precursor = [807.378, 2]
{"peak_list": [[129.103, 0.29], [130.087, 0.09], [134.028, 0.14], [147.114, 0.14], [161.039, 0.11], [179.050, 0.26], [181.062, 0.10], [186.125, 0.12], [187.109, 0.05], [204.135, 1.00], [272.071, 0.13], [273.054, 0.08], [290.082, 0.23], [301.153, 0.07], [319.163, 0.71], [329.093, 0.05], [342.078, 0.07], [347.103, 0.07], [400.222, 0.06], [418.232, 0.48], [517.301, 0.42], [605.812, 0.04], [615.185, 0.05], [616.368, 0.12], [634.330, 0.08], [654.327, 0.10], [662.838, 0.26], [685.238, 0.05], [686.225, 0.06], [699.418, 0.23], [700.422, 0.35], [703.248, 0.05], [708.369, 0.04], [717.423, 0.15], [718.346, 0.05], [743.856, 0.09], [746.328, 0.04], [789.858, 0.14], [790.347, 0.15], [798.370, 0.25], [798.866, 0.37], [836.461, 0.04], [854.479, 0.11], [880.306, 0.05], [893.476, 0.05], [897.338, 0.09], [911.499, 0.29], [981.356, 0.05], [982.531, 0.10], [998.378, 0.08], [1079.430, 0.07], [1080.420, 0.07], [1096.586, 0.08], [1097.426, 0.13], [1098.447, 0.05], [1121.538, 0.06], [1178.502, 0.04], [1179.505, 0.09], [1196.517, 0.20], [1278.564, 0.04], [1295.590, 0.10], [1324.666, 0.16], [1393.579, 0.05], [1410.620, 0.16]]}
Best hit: C[Carbamidomethyl]Q[Deamidated]GGNNAGHTVVVDGK
ID confidence: 0.99
Modifications: carbamidomethylation on C1 and deamidation on Q2; Molecular formula: C64H104N22O25S; Explained intensity: 82%; Protein's organism: Homo sapiens; Precursor neutral mass: 1612.741 Da; Residues the ladder does not order: C1-Q2
Ions assigned:
129.103 y1-H2O
130.087 y1-NH3
147.114 y1
186.125 y2-H2O
187.109 y2-NH3
204.135 y2
272.071 b2-H2O
273.054 b2-NH3
290.082 b2
301.153 y3-H2O
319.163 y3
329.093 b3-H2O
347.103 b3
400.222 y4-H2O
418.232 y4
517.301 y5
605.812 y12^2
615.185 b6-NH3
616.368 y6
634.330 y13^2
654.327 y14-NH3^2
662.838 y14^2
685.238 b7-H2O
686.225 b7-NH3
699.418 y7-H2O
703.248 b7
717.423 y7
718.346 y15-H2O^2
798.370 prec-H2O^2
798.866 prec-NH3^2
836.461 y8-H2O
854.479 y8
880.306 b9-NH3
893.476 y9-H2O
897.338 b9
911.499 y9
981.356 b10-NH3
982.531 y10
998.378 b10
1079.430 b11-H2O
1080.420 b11-NH3
1096.586 y11
1178.502 b12-H2O
1179.505 b12-NH3
1196.517 b12
1278.564 b13-NH3
1295.590 b13
1324.666 y14
1393.579 b14-NH3
1410.620 b14

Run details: In terms of species, the sample is from Homo sapiens. Sample conditions: method: Q Exactive, LC-MS/MS. Digestion protease: trypsin. MS/MS fragmentation: HCD.